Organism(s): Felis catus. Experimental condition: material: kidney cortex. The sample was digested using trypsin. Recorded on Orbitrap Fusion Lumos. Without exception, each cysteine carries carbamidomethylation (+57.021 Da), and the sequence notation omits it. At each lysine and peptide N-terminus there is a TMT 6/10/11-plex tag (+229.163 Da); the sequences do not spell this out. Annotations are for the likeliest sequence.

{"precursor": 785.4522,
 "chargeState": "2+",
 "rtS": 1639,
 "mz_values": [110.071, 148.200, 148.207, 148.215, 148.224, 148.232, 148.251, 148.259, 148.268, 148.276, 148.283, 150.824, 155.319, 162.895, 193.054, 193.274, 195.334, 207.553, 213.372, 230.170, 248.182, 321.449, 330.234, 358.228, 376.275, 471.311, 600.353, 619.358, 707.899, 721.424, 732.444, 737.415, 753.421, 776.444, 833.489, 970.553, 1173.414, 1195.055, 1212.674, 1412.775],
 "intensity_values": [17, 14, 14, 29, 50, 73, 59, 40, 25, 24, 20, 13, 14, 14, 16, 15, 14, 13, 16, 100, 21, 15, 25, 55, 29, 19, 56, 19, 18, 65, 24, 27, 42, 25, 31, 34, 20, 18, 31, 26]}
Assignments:
m/z 376.275: y(1) +K
m/z 619.358: y(3) +NE
m/z 732.444: y(4) +L
m/z 833.489: y(5) +T
m/z 970.553: y(6) +H
m/z 1212.674: y(8) +IE
m/z 358.228: b(1) +Q
m/z 471.311: b(2) +I
m/z 600.353: b(3) +E
m/z 737.415: b(4) +H
m/z 330.234: a(1)
m/z 776.444: parent-H2O 2+
m/z 110.071: H immonium
m/z 230.170: whole tag
Best match: QIEHTLNEK - confident
Mods: only the fixed ones; Chemical formula: C63[13C]8H118N16[15N]2O21; Mass error: -1.9 ppm; Explained intensity: 42%; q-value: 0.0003; Neutral mass: 1568.890 Da; Order not shown by the fragments: N7-E8